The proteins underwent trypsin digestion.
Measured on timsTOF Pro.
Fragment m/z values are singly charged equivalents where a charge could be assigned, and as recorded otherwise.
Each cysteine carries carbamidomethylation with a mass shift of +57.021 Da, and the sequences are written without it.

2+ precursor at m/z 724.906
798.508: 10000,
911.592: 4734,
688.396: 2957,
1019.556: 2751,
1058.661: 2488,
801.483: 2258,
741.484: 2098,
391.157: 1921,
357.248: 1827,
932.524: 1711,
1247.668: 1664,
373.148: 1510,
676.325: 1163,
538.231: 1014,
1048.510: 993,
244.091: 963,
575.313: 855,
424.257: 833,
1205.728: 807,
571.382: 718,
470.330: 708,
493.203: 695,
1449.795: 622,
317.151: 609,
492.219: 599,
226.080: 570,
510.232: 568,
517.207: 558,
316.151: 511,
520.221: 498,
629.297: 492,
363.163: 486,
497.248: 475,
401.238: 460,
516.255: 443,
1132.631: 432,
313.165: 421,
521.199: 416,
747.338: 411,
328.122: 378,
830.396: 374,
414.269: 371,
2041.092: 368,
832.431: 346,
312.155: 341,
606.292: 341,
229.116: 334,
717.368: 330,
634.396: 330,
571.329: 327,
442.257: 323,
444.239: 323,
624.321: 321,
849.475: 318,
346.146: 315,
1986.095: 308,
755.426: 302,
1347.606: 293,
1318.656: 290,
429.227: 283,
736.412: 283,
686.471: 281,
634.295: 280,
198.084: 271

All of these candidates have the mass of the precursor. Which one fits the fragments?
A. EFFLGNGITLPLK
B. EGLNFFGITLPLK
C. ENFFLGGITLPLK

Result: C, ENFFLGGITLPLK. Per candidate, the matched b and y ions number 4 for A, 4 for B and 11 for C.

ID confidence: 0.99
Peak labels:
b2-18: 226.080
b2: 244.091
y3: 357.248
a3: 363.163
b3-18: 373.148
b3: 391.157
y4: 470.330
a4: 510.232
b4-18: 520.221
b4-17: 521.199
b4: 538.231
y5: 571.382
b5-17: 634.295
y7: 741.484
b7-18: 747.338
y8: 798.508
y9: 911.592
y10: 1058.661
y11: 1205.728